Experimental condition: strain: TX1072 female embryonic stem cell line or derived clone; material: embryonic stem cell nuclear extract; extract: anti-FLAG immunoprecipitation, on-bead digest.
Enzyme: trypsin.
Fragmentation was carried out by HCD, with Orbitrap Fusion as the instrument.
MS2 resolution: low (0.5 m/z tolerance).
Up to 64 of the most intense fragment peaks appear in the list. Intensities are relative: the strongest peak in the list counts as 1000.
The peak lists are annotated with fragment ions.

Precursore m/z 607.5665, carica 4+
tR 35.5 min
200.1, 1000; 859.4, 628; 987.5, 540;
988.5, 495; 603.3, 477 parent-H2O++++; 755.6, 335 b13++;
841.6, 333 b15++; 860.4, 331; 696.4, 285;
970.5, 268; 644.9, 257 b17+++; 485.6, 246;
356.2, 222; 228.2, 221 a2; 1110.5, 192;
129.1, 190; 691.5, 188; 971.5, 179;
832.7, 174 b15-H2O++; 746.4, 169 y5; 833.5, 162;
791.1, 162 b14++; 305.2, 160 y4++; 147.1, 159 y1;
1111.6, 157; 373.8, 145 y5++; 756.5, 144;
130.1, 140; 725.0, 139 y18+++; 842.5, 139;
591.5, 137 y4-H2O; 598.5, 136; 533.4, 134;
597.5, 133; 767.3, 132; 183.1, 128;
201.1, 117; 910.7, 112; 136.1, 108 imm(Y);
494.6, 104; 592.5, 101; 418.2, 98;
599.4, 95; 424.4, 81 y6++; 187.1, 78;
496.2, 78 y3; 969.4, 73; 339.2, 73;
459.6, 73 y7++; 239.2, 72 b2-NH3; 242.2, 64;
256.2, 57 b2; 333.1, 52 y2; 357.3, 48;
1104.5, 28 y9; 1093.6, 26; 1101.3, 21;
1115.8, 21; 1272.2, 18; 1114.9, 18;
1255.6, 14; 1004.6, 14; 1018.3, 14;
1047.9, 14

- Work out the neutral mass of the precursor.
  Taking the proton mass 1.00728 off the m/z and then multiplying by 4 gives 2426.237 Da.

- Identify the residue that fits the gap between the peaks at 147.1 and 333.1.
  Subtraction gives 186.0, which matches the residue mass of tryptophan (W) (186.1).

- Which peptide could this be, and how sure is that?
  - VRPLNSREEELGEATHIYWK (confident, 99%)

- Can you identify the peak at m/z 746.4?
  m/z 746.4 = y5; the last 5 residues (HIYWK), charge 1+.